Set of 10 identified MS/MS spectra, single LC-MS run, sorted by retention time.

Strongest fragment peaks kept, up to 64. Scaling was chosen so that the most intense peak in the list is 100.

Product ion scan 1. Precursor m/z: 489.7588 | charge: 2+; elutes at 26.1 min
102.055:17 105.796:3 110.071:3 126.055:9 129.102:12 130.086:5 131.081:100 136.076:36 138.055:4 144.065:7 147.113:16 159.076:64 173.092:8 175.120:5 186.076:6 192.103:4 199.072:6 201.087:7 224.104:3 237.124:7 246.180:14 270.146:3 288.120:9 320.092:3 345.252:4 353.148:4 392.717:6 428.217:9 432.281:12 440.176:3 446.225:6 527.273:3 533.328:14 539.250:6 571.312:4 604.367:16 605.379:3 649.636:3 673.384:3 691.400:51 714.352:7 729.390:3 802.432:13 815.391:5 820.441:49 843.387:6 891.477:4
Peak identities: y1+ +K = 147.113, y2+ +V = 246.180, y3+ +V = 345.252, y4+ +S = 432.281, y5+ +T = 533.328, y6+ +A = 604.367, y7+ +S = 691.400, y8+ +E = 820.441, y9+ +A = 891.477, b2+ +SA = 159.076, b3+ +E = 288.120, y1-H2O+ = 129.102, y1-NH3+ = 130.086, y7-H2O+ = 673.384, y8-H2O+ = 802.432, a2+ = 131.081, int AT = 173.092, int AE = 201.087, E immonium = 102.055
Plausible peptides:
1. SAESATSVVK, 99%
Protein match: peptidylprolyl isomerase (RvY_13580-1, A0A1D1VNC6)
Taxon: Ramazzottius varieornatus
Observed mass: 977.503 Da

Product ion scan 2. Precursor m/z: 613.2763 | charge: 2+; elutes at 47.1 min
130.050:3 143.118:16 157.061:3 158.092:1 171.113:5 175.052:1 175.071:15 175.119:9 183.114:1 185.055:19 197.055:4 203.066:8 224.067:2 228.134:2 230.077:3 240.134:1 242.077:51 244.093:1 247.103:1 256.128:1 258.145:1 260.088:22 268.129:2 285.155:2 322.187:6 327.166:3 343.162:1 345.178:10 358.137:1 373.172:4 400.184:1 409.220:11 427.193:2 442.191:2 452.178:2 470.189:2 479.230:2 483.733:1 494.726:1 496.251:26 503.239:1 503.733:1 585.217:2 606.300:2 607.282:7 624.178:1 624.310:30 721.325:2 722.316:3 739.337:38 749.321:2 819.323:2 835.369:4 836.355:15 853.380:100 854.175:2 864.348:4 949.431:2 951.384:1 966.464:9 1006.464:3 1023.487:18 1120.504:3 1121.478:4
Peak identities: y1+ +R = 175.119, y2+ +F = 322.187, y3+ +S = 409.220, y4+ +S = 496.251, y5+ +Q = 624.310, y6+ +D = 739.337, y7+ +N = 853.380, y7++ = 427.193, y8+ +L = 966.464, y8++ = 483.733, y9+ +G = 1023.487, b2+ +DS = 203.066, b3+ +G = 260.088, b4+ +L = 373.172, y1-NH3+ = 158.092, y4-NH3+ = 479.230, y5-H2O+ = 606.300, y5-NH3+ = 607.282, y6-H2O+ = 721.325, y6-NH3+ = 722.316, y7-H2O+ = 835.369, y7-NH3+ = 836.355, y8-NH3+ = 949.431, y9-NH3+ = 1006.464, y9-H2O++ = 503.239, y9-NH3++ = 503.733, b2-H2O+ = 185.055, b3-H2O+ = 242.077, b5-NH3+ = 470.189, b6-NH3+ = 585.217, a2+ = 175.071, a4+ = 345.178, int GL-CO = 143.118, int GL = 171.113, int LN = 228.134, int ND = 230.077, int SGL-H2O = 240.134, int DQ = 244.093, int SGL = 258.145, int GLN = 285.155, int LND = 343.162, int NDQ = 358.137, int GLND = 400.184
Plausible peptides:
1. DSGLNDQSSFR, 99%
Protein match: Uncharacterized protein (RvY_08121-1, A0A1D1V4M9)
Taxon: Ramazzottius varieornatus
Observed mass: 1224.538 Da

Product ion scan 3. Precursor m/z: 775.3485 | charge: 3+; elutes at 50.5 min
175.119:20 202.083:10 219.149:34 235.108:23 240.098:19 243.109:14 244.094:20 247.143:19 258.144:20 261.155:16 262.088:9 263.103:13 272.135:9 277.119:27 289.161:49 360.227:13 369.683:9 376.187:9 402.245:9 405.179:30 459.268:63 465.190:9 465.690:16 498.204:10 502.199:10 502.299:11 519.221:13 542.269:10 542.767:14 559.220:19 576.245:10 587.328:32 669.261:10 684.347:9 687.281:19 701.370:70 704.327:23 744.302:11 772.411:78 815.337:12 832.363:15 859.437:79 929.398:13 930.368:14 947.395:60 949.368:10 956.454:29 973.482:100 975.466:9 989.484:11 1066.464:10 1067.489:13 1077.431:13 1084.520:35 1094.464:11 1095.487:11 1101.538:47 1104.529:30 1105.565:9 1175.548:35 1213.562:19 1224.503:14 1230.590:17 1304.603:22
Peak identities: y1+ +R = 175.119, y2+ +N = 289.161, y3+ +I = 402.245, y4+ +G = 459.268, y5+ +Q = 587.328, y6+ +N = 701.370, y7+ +A = 772.411, y8+ +S = 859.437, y9+ +N = 973.482, y10+ +Q = 1101.538, y11+ +E = 1230.590, b3+ +TGV = 258.144, b4+ +M(ox) = 405.179, b5+ +N = 519.221, b6+ +G = 576.245, b9+ +QGA = 832.363, b10+ +D = 947.395, b11+ +F = 1094.464, y2-NH3+ = 272.135, y6-NH3+ = 684.347, y9-NH3+ = 956.454, y10-NH3+ = 1084.520, y10-H2O++ = 542.269, y10-NH3++ = 542.767, y11-NH3+ = 1213.562, b5-NH3+ = 502.199, b6-NH3+ = 559.220, b7-NH3+ = 687.281, b8-NH3+ = 744.302, b9-NH3+ = 815.337, b10-NH3+ = 930.368, b11-NH3+ = 1077.431, a11+ = 1066.464, int NS = 202.083, int DF-CO = 235.108, int QN = 243.109, int GAD = 244.094, int M(ox)N = 262.088, int DF = 263.103, int FE = 277.119
Plausible peptides:
1. TGVM(ox)NGQGADFEQNSANQGINR, 99%
Protein match: Uncharacterized protein (RvY_04288-1, A0A1D1UUP6)
Taxon: Ramazzottius varieornatus
Observed mass: 2323.024 Da

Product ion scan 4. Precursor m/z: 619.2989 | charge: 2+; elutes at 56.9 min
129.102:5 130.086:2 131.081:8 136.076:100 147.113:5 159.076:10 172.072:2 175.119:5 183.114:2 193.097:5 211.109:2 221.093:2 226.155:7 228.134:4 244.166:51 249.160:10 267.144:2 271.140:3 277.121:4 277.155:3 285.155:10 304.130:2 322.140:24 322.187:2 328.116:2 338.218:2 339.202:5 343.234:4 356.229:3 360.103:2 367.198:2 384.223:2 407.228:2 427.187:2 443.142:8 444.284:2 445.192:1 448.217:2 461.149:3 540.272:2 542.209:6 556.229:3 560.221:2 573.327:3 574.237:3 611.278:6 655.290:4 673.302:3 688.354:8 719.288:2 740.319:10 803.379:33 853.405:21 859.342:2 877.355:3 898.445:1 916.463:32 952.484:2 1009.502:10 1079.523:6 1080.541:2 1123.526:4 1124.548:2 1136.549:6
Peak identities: y1+ +K = 147.113, y2+ +P = 244.166, y3+ +V = 343.234, y4+ +T = 444.284, y5+ +E = 573.327, y6+ +D = 688.354, y7+ +D = 803.379, y8+ +L = 916.463, y9+ +Y = 1079.523, y9++ = 540.272, y10+ +G = 1136.549, b2+ +TG = 159.076, b3+ +Y = 322.140, y1-H2O+ = 129.102, y1-NH3+ = 130.086, y2-H2O+ = 226.155, y8-H2O+ = 898.445, b3-H2O+ = 304.130, b8-H2O+ = 877.355, a2+ = 131.081, int GY-CO = 193.097, int GY = 221.093, int YL-CO = 249.160, int YL = 277.155, int DDE = 360.103, int DETV = 445.192, int DDET = 461.149, Y immonium = 136.076
Plausible peptides:
1. TGYLDDETVPK, 99%
Protein match: Glucose-6-phosphate 1-dehydrogenase (RvY_05082-1, A0A1D1UTU6)
Taxon: Ramazzottius varieornatus
Observed mass: 1236.583 Da
Probably co-isolated: INGVIEYSADR [z=2] - y1+ = 175.119, b2+ = 228.134, b3+ = 285.155, b4+ = 384.223, y4+ = 448.217, y5+ = 611.278, y6+ = 740.319, y7+ = 853.405, y9+ = 1009.502

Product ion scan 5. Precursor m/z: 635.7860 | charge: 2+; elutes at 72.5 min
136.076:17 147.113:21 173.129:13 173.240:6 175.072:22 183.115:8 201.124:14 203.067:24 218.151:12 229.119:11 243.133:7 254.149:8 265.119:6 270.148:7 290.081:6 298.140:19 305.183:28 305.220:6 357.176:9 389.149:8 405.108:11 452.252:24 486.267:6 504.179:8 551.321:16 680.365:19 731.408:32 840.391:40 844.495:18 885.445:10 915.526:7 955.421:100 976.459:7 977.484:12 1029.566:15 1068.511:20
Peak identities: y1+ +K = 147.113, y2+ +A = 218.151, y3+ +S = 305.183, y4+ +F = 452.252, y5+ +V = 551.321, y6+ +E = 680.365, y7+ +C(cam) = 840.391, y8+ +D = 955.421, y9+ +L = 1068.511, b2+ +DS = 203.067, y2-NH3+ = 201.124, b3-H2O+ = 298.140, a2+ = 175.072, int LD = 229.119, int C(cam)E = 290.081, int LDC(cam) = 389.149, int DC(cam)E = 405.108, int DC(cam)EV = 504.179
Plausible peptides:
1. DSLDC(cam)EVFSAK, 99%
Protein match: C-CAP/cofactor C-like domain-containing protein (RvY_16585-1, A0A1D1W6G6)
Taxon: Ramazzottius varieornatus
Observed mass: 1269.557 Da

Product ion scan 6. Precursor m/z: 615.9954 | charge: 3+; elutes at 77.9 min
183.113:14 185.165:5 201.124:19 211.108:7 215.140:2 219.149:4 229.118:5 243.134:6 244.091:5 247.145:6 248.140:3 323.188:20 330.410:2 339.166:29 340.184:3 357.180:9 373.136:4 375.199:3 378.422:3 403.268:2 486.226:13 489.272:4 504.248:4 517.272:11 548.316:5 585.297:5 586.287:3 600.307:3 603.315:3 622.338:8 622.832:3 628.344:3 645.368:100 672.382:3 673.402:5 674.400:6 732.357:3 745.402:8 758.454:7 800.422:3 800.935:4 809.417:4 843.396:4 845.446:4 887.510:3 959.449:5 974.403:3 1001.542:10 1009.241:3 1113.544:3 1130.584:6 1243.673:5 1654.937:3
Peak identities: y5+ = 548.316, y6+ +P = 645.368, y6++ = 323.188, y7+ +I = 758.454, y8+ +E = 887.510, y9+ +N = 1001.542, y10+ +E = 1130.584, y11+ +L = 1243.673, y11++ = 622.338, y13++ +FV = 745.402, b2+ +EV = 229.118, b3+ +Q = 357.180, b4+ +F = 504.248, b5+ +V = 603.315, b7+ +LE = 845.446, y6-NH3+ = 628.344, y10-NH3+ = 1113.544, y14-H2O++ = 800.422, y14-NH3++ = 800.935, b2-H2O+ = 211.108, b3-H2O+ = 339.166, b5-H2O+ = 585.297, b5-NH3+ = 586.287, a2+ = 201.124, int LE-CO = 215.140, int FV-CO = 219.149, int LE = 243.134, int FV = 247.145, int ENE = 373.136, int FVLE = 489.272
Plausible peptides:
1. EVQFVLENEIPGSTRK, 99%
Protein match: Staphylococcal nuclease domain-containing protein 1 (RvY_09176-1, A0A1D1VD12)
Taxon: Ramazzottius varieornatus
Observed mass: 1844.964 Da

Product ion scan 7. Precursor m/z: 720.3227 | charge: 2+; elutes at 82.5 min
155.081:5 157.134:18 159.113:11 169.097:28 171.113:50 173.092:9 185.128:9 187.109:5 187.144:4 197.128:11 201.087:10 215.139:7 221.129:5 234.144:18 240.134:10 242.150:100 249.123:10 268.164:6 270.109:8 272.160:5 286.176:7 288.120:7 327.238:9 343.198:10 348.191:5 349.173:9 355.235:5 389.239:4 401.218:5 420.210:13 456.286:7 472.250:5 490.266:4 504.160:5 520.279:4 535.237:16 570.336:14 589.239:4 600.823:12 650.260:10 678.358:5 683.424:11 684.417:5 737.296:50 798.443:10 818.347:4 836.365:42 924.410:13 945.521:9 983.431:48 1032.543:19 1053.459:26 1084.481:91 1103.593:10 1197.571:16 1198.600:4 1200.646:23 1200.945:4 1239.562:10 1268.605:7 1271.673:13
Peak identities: y3+ +LEK = 389.239, y4+ +M = 520.279, y6+ +SA = 678.358, y8+ +DM = 924.410, y9+ +E = 1053.459, y11+ +SV = 1239.562, b2+ +AE = 201.087, b3+ +S = 288.120, b3-H2O+ = 270.109, a2+ = 173.092
Plausible peptides:
1. AESVEDMSAMLEK, 90%
Protein match: Chitin-binding type-2 domain-containing protein (RvY_12651-1, A0A1D1VQN6)
Taxon: Ramazzottius varieornatus
Observed mass: 1438.631 Da
Probably co-isolated: GLAITFVSDDADSK [z=2] - b2+ = 171.113, y2+ = 234.144, b3+ = 242.150, y3+ = 349.173, b4+ = 355.235, y4+ = 420.210, y5+ = 535.237, y6+ = 650.260, y7+ = 737.296, y8+ = 836.365, y9+ = 983.431, y10+ = 1084.481, y11+ = 1197.571, y12+ = 1268.605

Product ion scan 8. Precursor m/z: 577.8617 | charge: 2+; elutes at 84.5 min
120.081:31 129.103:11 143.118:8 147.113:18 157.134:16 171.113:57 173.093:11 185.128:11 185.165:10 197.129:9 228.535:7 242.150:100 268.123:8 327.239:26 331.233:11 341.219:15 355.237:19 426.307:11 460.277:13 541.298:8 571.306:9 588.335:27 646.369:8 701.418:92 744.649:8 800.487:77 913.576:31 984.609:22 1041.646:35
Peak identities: y1+ +K = 147.113, y3+ +AL = 331.233, y4+ +E = 460.277, y5+ +Q = 588.335, y6+ +I = 701.418, y7+ +V = 800.487, y8+ +L = 913.576, y9+ +A = 984.609, b2+ +LG = 171.113, b3+ +A = 242.150, b4+ +L = 355.237, y1-H2O+ = 129.103, y5-NH3+ = 571.306, a2+ = 143.118, a4+ = 327.239, int AL-CO = 157.134, int AL = 185.128, int VIQ = 341.219
Plausible peptides:
1. LGALVIQEALK, 99%
Protein match: Uncharacterized protein (RvY_00769-1, A0A1D1UNQ9)
Taxon: Ramazzottius varieornatus
Observed mass: 1153.709 Da

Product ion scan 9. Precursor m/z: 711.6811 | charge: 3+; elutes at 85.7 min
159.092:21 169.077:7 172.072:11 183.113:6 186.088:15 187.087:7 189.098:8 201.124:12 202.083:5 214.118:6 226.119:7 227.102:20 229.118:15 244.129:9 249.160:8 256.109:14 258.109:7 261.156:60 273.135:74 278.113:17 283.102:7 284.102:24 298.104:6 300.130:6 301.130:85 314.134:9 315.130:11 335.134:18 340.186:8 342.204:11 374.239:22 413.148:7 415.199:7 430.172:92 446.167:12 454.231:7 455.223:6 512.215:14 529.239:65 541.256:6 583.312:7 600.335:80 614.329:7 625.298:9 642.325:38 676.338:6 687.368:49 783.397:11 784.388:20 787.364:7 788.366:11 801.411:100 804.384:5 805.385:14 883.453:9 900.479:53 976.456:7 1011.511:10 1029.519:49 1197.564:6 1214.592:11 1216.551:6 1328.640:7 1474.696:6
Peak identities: y2+ +NK = 261.156, y3+ +I = 374.239, y5+ +PE = 600.335, y6+ +S = 687.368, y7+ +N = 801.411, y8+ +V = 900.479, y9+ +E = 1029.519, y11+ +GQ = 1214.592, y12+ +N = 1328.640, b2+ +NW = 301.130, b3+ +E = 430.172, b4+ +V = 529.239, b5+ +I = 642.325, b6+ +Y = 805.385, b8+ +NG = 976.456, y2-NH3+ = 244.129, y5-NH3+ = 583.312, y7-H2O+ = 783.397, y7-NH3+ = 784.388, y8-NH3+ = 883.453, y9-H2O+ = 1011.511, b2-NH3+ = 284.102, b3-NH3+ = 413.148, b4-NH3+ = 512.215, b5-NH3+ = 625.298, b6-NH3+ = 788.366, a2+ = 273.135, a5+ = 614.329, int NG = 172.072, int GQ = 186.088, int EV-CO = 201.124, int NS = 202.083, int VN = 214.118, int PE = 227.102, int EV = 229.118, int QE = 258.109, int YN = 278.113, int NGQ = 300.130, int SPE = 314.134, int GQE = 315.130, int YNG = 335.134, int PEI = 340.186, int EVI = 342.204, int WEV = 415.199, int PEIN = 454.231, W immonium = 159.092
Plausible peptides:
1. NWEVIYNGQEVNSPEINK, 99%
Protein match: Uncharacterized protein (RvY_00340-1, A0A1D1UMX0)
Taxon: Ramazzottius varieornatus
Observed mass: 2132.021 Da

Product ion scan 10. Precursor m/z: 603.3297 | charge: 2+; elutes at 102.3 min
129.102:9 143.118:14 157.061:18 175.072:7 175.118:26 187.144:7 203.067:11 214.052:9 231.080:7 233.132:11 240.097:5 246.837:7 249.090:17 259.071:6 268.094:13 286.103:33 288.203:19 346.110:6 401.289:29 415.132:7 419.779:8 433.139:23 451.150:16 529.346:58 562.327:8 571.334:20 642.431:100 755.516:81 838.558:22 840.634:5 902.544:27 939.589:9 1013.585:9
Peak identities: y1+ +R = 175.118, y2+ +L = 288.203, y3+ +L = 401.289, y4+ +Q = 529.346, y5+ +L = 642.431, y6+ +I = 755.516, y7+ +M(ox) = 902.544, b2+ +DS = 203.067, b4+ +TM(ox) = 451.150, y7-CH4SO+ = 838.558, b3-H2O+ = 286.103, b4-H2O+ = 433.139, a2+ = 175.072, parent-CH4SO++ = 571.334, int TM(ox)-H2O = 231.080, int TM(ox) = 249.090
Plausible peptides:
1. DSTM(ox)ILQLLR, 99%
Protein match: 14-3-3 domain-containing protein (RvY_03505-1, A0A1D1URP4)
Taxon: Ramazzottius varieornatus
Observed mass: 1204.645 Da

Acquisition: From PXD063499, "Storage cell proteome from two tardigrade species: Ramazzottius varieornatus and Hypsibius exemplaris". Species in the dataset: Ramazzottius varieornatus and Hypsibius exemplaris. The digesting enzyme was trypsin. MS2 spectra: HCD, acquired on Orbitrap Exploris 480.